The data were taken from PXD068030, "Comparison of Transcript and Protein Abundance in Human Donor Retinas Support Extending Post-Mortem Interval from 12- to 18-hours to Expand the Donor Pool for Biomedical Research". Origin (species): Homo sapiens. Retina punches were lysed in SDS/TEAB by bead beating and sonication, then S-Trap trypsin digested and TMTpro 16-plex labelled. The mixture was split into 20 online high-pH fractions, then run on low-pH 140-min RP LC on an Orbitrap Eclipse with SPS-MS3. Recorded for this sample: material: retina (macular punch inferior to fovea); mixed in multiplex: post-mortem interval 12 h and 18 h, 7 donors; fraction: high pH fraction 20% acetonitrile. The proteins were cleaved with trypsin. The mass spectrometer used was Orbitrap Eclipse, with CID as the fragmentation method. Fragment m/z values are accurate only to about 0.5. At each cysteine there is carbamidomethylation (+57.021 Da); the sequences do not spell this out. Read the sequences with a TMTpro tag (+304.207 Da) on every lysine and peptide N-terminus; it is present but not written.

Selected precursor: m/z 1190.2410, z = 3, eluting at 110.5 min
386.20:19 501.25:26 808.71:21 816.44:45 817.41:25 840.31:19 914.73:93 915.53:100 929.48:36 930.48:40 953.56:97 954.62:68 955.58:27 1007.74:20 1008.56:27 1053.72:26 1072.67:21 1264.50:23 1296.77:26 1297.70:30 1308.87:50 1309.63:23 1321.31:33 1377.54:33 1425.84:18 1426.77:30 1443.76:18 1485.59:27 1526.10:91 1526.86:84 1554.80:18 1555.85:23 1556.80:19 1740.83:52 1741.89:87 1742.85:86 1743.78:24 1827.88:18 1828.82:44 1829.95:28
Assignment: SLGYDLPM(+15.99)VEEGEPDPEFEAILDTVDPNR as its M+1 isotope, 80%; else other, 20%
Precursor neutral mass: 3567.701 Da (M+1 peak)
Peak identities: y3 = 386.20 | y4 = 501.25 | y14^2 = 808.71 | y7 = 816.44 | y7+i = 817.41 | b5 = 840.31 | y16^2 = 914.73 | y8 = 929.48 | b6 = 953.56 | b6+i = 954.62 | y18^2 = 1007.74 | b9 = 1296.77 | b10 = 1425.84 | b11 = 1554.80 | b13 = 1740.83 | y16 = 1827.88